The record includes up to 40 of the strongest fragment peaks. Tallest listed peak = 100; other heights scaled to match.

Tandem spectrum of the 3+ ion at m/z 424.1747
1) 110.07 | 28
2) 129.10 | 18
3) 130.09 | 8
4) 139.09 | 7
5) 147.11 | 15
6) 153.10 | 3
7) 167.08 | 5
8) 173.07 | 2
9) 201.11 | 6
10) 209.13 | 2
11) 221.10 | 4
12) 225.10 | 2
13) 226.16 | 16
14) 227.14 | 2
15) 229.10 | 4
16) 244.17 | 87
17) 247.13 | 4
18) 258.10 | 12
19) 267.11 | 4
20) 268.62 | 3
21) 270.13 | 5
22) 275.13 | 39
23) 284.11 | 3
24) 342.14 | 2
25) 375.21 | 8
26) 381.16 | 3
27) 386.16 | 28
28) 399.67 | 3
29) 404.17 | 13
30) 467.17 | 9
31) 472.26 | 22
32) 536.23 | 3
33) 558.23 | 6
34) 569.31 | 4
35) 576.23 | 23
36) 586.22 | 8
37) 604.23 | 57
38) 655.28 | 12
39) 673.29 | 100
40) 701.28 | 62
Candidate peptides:
* HHEMS[+79.9663]PPMPK (99%)
Elemental formula: C51H80N15O17PS2
Precursor error: -1.0 ppm
Cleavages seen: 7 of 9
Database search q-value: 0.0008
Observed mass: 1269.502 Da
Order taken from the database: M4-S5
Annotated peaks: 147.11 (y_1), 244.17 (y_2), 375.21 (y_3), 472.26 (y_4), 569.31 (y_5), 275.13 (b_2), 404.17 (b_3), 129.10 (y_1-H2O), 130.09 (y_1-NH3), 226.16 (y_2-H2O), 227.14 (y_2-NH3), 558.23 (y_9-H2O^2), 386.16 (b_3-H2O), 604.23 (b_5-H3PO4), 701.28 (b_6-H3PO4), 399.67 (b_7-H3PO4^2), 247.13 (a_2), 201.11 (int(PM-CO)), 229.10 (int(PM)), 267.11 (int(HE)), 110.07 (immonium H)

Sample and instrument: The sample material stems from Exaiptasia diaphana. Conditions of this sample: material: whole anemones; extract: TiO2 phosphopeptide enrichment after high pH fractionation. Protease for the digest: trypsin. Processing: isotope clusters collapsed and converted to charge 1; other peaks left as measured.